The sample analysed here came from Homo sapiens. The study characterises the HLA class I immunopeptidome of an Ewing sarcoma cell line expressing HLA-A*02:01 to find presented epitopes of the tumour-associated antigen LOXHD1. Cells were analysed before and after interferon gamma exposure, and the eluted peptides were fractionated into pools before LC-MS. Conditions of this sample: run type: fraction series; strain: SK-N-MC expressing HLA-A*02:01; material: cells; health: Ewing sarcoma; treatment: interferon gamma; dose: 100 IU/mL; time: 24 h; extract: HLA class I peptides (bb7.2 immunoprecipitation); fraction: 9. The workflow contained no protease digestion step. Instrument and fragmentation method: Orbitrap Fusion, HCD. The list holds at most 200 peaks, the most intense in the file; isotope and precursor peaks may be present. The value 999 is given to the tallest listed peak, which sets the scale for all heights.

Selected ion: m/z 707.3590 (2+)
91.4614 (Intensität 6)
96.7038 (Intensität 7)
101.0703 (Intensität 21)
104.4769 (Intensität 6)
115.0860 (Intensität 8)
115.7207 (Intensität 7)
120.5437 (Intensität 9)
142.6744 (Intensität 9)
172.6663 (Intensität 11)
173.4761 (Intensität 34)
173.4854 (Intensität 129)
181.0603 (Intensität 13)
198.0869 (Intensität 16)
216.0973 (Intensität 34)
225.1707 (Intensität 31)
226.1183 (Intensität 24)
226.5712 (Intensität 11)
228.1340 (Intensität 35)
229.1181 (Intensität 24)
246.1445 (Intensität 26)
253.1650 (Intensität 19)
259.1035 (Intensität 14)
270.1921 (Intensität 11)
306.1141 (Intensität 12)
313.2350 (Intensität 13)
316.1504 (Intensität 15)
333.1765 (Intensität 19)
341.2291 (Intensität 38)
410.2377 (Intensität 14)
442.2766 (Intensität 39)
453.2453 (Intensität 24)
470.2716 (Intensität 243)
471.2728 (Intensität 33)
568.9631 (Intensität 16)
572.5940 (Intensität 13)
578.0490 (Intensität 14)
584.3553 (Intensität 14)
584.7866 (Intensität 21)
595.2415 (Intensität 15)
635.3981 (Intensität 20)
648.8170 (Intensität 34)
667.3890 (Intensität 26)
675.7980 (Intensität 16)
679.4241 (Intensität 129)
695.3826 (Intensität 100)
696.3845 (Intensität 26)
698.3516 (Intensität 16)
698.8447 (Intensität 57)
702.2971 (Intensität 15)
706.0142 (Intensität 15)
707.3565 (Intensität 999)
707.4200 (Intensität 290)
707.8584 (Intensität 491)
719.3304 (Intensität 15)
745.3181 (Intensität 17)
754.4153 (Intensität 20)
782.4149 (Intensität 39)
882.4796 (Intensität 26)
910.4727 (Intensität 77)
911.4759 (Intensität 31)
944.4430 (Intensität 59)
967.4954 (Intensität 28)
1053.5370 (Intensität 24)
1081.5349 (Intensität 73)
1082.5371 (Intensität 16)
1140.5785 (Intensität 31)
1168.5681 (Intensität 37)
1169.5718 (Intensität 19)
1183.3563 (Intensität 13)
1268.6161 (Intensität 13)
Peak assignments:
246.1445 y2
333.1765 y3
719.3304 y7
944.4430 y9
270.1921 b2
341.2291 b3
470.2716 b4
695.3826 b6
782.4149 b7
910.4727 b8
967.4954 b9
1081.5349 b10
1168.5681 b11
584.7866 b11^2
648.8170 b12^2
228.1340 y2-H2O
229.1181 y2-NH3
316.1504 y3-NH3
253.1650 b2-NH3
453.2453 b4-NH3
313.2350 a3
442.2766 a4
667.3890 a6
754.4153 a7
882.4796 a8
1053.5370 a10
1140.5785 a11
698.3516 p-H2O^2
698.8447 p-NH3^2
707.3565 p^2
198.0869 QS-H2O internal
216.0973 QS internal
226.1183 PQ internal
259.1035 GNS internal
101.0703 immonium Q
471.2728 b4+i
696.3845 b6+i
707.8584 p^2+i
911.4759 b8+i
1082.5371 b10+i
1169.5718 b11+i
Shortlist: {"RLAEPQSQGNSQV": "99%"}
Chemical formula: C57H96N20O22; Intensity explained: 76%; Cleavages seen: 10 of 12; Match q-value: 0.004; From protein: ATP-binding cassette sub-family F member 3 (ABCF3, Q9NUQ8); Residues: 73-85; Neutral mass: 1412.703 Da; Stretches of unproven order: R1-L2, P5-Q6